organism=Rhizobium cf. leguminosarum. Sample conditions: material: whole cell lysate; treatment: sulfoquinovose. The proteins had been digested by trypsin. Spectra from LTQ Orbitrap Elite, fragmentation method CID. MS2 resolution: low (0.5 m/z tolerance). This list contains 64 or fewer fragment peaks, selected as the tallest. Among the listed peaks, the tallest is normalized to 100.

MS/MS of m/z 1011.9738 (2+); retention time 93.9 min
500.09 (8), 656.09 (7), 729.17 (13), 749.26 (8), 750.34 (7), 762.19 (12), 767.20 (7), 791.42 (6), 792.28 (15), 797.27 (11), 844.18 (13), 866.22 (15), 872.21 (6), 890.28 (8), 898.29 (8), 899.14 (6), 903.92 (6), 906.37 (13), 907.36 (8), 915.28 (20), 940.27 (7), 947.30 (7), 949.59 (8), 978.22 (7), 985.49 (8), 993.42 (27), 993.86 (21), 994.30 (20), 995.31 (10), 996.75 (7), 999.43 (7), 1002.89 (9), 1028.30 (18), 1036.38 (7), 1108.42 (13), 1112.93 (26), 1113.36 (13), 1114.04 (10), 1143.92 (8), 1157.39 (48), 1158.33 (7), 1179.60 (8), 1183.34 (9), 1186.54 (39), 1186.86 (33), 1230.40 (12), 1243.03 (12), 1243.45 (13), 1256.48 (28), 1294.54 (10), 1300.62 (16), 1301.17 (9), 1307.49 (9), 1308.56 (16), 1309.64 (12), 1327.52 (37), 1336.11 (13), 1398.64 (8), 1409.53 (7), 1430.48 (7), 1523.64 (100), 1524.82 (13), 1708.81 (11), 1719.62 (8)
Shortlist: {"NEAGQPVAVEIADYFDER": 0.99}
Molecular formula: C88H131N23O32
Calculated monoisotopic mass: 2021.9330 Da
Matched intensity: 48%
Backbone bonds with an ion: 11 of 17
Protein: Class I SAM-dependent methyltransferase (HLI17_13080, A0A7Y2R4Q0)
Location: 162-179
Stretches of unproven order: N1-E2, G4-Q5, P6-V7, Y14-D16, E17-R18
Identified fragments: {"500.09": "b5+", "729.17": "y5+", "749.26": "b8-H2O+", "762.19": "y13++", "767.20": "b8+", "844.18": "y6+", "866.22": "b9+", "890.28": "y16++", "898.29": "y7-NH3+", "915.28": "y7+", "978.22": "b10-NH3+", "1002.89": "precursor-H2O++", "1028.30": "y8+", "1108.42": "b11+", "1157.39": "y9+", "1158.33": "y9+ iso1", "1179.60": "b12+", "1256.48": "y10+", "1294.54": "b13+", "1327.52": "y11+", "1409.53": "y12-NH3+", "1523.64": "y13+", "1524.82": "y13+ iso1", "1708.81": "y15+", "1719.62": "b16+"}